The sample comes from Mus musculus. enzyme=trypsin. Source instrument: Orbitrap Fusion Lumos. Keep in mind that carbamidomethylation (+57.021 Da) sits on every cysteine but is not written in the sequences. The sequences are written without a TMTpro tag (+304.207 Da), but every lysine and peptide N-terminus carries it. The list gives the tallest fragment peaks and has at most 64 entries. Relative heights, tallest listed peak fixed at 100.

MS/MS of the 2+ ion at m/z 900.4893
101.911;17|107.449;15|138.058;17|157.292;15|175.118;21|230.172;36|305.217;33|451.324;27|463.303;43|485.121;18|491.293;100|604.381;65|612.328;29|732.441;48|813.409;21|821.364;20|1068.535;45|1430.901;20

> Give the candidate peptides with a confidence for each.
WIQPSASCDK (prob. 0.99)

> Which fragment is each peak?
b1+ at 491.293 | b2+ at 604.381 | b3+ at 732.441 | y7+ at 1068.535 | a1+ at 463.303 | tag ion at 305.217 | y1+ at 451.324 | y4+ at 813.409

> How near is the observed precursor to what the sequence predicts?
Calculated m/z 900.4839 implies an error of +6.0 ppm.